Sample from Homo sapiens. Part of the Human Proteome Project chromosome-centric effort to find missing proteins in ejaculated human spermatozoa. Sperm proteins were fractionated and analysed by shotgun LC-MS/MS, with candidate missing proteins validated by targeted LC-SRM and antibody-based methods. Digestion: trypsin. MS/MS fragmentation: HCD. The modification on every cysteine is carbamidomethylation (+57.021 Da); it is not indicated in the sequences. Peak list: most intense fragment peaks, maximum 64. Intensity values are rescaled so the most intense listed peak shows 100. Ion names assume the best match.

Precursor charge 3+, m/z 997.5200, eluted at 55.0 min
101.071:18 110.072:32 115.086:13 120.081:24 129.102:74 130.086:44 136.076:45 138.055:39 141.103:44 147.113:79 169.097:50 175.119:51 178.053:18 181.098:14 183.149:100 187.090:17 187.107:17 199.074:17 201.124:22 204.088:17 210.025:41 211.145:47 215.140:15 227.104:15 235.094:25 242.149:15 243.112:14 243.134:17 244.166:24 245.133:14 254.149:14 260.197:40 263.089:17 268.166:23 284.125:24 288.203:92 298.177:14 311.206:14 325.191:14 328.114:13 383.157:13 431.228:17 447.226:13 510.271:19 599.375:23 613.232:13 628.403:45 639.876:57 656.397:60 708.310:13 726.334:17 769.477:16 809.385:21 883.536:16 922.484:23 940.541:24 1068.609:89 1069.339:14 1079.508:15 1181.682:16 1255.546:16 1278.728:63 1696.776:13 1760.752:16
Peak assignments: 147.113 [y1 +K]; 260.197 [y2 +I]; 599.375 [y5 +PEL]; 656.397 [y6 +G]; 769.477 [y7 +L]; 883.536 [y8 +N]; 940.541 [y9 +G]; 1068.609 [y11 +GA]; 1181.682 [y12 +L]; 1278.728 [y13 +P]; 639.876 [y13^2]; 129.102 [y1-18]; 130.086 [y1-17]; 254.149 [b3-18]; 244.166 [a3]; 242.149 [internal ALG]; 268.166 [internal PLG]; 284.125 [internal DPA]; 510.271 [internal PLGAGN]; 101.071 [imm Q]
First choice: SALGAMGQWQLEVGDPAPLGAGNLGPELIK at M+1 - very likely, 85%
Calculated mass: 2988.5379 Da
Explained intensity: 40%
From protein: Protein DPCD (DPCD, Q9BVM2)
Organism: Homo sapiens
Neutral mass: 2989.538 Da (M+1 peak)
Residues whose order the peaks leave open: S1-A17, G20-A21, P26-L28